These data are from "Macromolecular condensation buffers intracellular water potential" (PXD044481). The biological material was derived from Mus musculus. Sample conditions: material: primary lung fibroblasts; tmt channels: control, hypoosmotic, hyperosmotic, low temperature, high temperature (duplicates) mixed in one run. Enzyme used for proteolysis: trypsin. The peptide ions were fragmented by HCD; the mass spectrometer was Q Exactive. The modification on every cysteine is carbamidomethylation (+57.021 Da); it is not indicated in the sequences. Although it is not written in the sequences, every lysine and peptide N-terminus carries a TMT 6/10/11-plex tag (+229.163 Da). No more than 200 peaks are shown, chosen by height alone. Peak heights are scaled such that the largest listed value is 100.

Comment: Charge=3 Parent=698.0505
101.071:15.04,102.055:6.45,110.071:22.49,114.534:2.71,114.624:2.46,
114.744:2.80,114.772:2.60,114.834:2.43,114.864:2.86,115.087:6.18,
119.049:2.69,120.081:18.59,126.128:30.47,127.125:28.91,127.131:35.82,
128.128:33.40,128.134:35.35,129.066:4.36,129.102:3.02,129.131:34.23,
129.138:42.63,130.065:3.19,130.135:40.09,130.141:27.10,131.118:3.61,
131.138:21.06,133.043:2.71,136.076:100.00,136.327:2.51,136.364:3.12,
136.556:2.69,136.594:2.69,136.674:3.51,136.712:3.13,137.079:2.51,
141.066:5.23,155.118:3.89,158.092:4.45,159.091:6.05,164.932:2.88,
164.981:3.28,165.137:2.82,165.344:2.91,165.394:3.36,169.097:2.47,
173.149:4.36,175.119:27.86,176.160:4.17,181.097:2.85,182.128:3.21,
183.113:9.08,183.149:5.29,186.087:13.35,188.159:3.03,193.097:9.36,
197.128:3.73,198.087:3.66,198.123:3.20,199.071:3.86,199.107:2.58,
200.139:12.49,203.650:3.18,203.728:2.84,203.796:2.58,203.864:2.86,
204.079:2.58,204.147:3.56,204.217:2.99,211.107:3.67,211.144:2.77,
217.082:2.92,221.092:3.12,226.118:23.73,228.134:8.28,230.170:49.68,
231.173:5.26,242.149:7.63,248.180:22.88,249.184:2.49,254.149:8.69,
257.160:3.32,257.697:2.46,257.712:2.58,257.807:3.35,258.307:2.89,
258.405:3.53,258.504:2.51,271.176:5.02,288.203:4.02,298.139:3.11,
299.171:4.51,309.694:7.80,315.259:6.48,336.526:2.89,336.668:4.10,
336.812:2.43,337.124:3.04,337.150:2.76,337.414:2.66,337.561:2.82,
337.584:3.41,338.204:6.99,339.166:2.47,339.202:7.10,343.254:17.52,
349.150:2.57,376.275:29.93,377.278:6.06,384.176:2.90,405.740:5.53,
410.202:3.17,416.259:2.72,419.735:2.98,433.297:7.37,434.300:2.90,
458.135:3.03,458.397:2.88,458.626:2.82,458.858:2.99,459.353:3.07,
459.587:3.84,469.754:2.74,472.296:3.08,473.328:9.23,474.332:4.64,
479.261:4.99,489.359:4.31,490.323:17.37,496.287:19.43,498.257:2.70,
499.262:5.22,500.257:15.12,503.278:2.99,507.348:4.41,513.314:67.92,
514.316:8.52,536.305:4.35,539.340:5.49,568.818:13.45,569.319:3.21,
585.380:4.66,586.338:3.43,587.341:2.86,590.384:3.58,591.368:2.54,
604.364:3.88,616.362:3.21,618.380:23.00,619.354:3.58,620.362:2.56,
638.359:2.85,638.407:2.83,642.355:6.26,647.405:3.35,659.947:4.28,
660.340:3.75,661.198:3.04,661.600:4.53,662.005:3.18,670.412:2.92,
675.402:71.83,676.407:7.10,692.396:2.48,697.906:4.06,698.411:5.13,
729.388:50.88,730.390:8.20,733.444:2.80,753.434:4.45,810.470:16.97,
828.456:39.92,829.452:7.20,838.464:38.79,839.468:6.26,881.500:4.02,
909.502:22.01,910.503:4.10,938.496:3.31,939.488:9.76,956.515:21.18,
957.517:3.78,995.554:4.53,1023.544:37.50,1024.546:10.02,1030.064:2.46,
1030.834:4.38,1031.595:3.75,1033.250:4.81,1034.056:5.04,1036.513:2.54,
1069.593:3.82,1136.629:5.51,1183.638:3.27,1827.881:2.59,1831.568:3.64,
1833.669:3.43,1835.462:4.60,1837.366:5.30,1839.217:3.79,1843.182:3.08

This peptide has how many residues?
16 residues.

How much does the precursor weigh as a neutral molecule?
The value is 2091.130 Da, the product of (m/z − 1.00728) and 3.

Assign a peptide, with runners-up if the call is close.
{"LFQGYANLQVSEPQIR": "high"}

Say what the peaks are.
175.119 [y1]; 288.203 [y2]; 416.259 [y3]; 513.314 [y4]; 257.160 [y4++]; 642.355 [y5]; 729.388 [y6]; 828.456 [y7]; 956.515 [y8]; 1069.593 [y9]; 1183.638 [y10]; 343.254 [b1]; 490.323 [b2]; 618.380 [b3]; 675.402 [b4]; 838.464 [b5]; 909.502 [b6]; 1023.544 [b7]; 1136.629 [b8]; 158.092 [y1-NH3]; 271.176 [y2-NH3]; 496.287 [y4-NH3]; 938.496 [y8-H2O]; 939.488 [y8-NH3]; 469.754 [y8-H2O++]; 315.259 [a1]; 590.384 [a3]; 647.405 [a4]; 810.470 [a5]; 995.554 [a7]; 186.087 [internal QG]; 193.097 [internal GY-CO]; 198.123 [internal PQ-CO]; 199.071 [internal SE-H2O]; 200.139 [internal NL-CO]; 217.082 [internal SE]; 221.092 [internal GY]; 226.118 [internal PQ]; 228.134 [internal NL]; 242.149 [internal LQ]; 299.171 [internal ANL]; 339.202 [internal PQI]; 349.150 [internal QGY]; 101.071 [immonium Q]; 102.055 [immonium E]; 120.081 [immonium F]; 136.076 [immonium Y]; 230.170 [whole tag]; 126.128 [reporter ion]; 127.125 [reporter ion]; 127.131 [reporter ion]; 128.128 [reporter ion]; 128.134 [reporter ion]; 129.131 [reporter ion]; 129.138 [reporter ion]; 130.135 [reporter ion]; 130.141 [reporter ion]; 131.138 [reporter ion]; 231.173 [whole tag M+1]; 514.316 [y4 M+1]; 676.407 [b4 M+1]; 730.390 [y6 M+1]; 829.452 [y7 M+1]; 839.468 [b5 M+1]; 910.503 [b6 M+1]; 957.517 [y8 M+1]; 1024.546 [b7 M+1]

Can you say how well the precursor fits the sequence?
Referenced to the computed m/z of 698.0511, the error is -0.9 ppm.